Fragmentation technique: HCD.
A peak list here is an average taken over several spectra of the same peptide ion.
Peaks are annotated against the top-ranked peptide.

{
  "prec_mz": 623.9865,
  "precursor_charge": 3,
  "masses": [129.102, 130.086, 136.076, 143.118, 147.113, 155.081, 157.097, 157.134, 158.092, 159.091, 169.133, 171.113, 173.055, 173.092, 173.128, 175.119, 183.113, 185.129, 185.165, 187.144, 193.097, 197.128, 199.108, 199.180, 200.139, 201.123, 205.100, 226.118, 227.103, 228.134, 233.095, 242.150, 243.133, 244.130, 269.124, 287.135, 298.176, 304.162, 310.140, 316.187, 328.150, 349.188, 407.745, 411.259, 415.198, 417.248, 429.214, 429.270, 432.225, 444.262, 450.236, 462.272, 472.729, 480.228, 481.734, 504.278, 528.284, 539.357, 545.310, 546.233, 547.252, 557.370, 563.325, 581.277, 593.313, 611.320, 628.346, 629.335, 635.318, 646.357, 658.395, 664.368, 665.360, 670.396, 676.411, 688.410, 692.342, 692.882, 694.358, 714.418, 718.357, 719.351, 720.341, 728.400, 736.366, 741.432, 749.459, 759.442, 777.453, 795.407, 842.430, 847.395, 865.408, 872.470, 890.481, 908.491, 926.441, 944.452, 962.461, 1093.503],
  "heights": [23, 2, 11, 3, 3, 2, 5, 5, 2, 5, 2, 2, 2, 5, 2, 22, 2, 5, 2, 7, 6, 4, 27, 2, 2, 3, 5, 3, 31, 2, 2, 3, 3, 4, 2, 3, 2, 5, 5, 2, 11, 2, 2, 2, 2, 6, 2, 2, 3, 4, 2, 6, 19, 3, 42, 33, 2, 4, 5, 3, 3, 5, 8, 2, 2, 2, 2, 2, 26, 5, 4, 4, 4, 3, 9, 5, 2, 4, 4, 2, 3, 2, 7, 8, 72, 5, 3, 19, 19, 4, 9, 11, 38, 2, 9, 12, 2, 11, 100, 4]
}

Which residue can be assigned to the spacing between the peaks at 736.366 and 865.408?
The spacing of 129.042 matches glutamate (E), whose residue mass is 129.043.

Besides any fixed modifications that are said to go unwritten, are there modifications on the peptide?
No modifications to list.

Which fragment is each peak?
{"y1 +R": 175.119, "y2 +E": 304.162, "y3 +I": 417.248, "y4 +S": 504.278, "y5 +M": 635.318, "y6 +T": 736.366, "y7 +E": 865.408, "y8 +P": 962.461, "y8(2+)": 481.734, "y9 +M": 1093.503, "y9(2+)": 547.252, "b3 +GYK": 349.188, "b4 +L": 462.272, "b5 +T": 563.325, "b7 +LT": 777.453, "b8 +M": 908.491, "y1-NH3": 158.092, "y2-NH3": 287.135, "y4-NH3(2+)": 244.130, "y6-H2O": 718.357, "y7-H2O": 847.395, "y8-H2O": 944.452, "y8-H2O(2+)": 472.729, "b4-H2O": 444.262, "b5-H2O": 545.310, "b6-H2O": 658.395, "b7-H2O": 759.442, "b8-H2O": 890.481, "a2": 193.097, "a7": 749.459, "SI-CO internal": 173.128, "SI-H2O internal": 183.113, "PE-CO internal": 199.108, "SI internal": 201.123, "TM-CO internal": 205.100, "PE internal": 227.103, "TM internal": 233.095, "IE internal": 243.133, "TLT-H2O internal": 298.176, "PET-H2O internal": 310.140, "TLT internal": 316.187, "PET internal": 328.150, "LTLT internal": 429.270, "Imm-Y": 136.076, "y6-H2O isotope": 719.351}

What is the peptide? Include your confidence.
GYKLTLTMPETMSIER [almost certain]

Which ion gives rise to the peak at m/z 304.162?
For m/z 304.162, the assignment is y2: the last 2 residues (ER), charge 1+.

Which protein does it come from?
Cysteine synthase A (cysK, P0ABK5), residues 85 to 100.

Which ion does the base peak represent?
Identity of m/z 962.461: y8 - the last 8 residues (PETMSIER), charge 1+.

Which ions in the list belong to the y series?
y1, y2, y3, y4, y5, y6, y7, y8 and y9.